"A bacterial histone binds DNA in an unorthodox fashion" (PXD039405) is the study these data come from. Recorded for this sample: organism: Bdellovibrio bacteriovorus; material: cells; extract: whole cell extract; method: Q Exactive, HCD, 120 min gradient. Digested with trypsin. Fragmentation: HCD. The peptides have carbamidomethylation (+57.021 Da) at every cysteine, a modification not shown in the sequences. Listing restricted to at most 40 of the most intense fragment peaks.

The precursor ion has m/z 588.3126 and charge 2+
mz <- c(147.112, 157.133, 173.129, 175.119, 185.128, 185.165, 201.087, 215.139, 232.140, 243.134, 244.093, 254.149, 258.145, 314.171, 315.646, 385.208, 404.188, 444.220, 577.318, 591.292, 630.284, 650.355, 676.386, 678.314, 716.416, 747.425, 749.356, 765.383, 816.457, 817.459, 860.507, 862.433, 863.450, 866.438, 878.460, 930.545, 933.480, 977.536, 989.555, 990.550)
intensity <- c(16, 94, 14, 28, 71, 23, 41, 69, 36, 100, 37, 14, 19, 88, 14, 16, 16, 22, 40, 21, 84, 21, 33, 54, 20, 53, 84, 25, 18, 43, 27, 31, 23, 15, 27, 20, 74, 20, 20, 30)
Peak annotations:
175.119  y(1)
444.220  y(4)
591.292  y(5)
678.314  y(6)
749.356  y(7)
862.433  y(8)
933.480  y(9)
243.134  b(2)
314.171  b(3)
215.139  a(2)
385.208  int(EALA)
Candidates:
- LEALASFGPDR	more likely than not
- IEAIATEICR	less likely
Different peptides fit this precursor.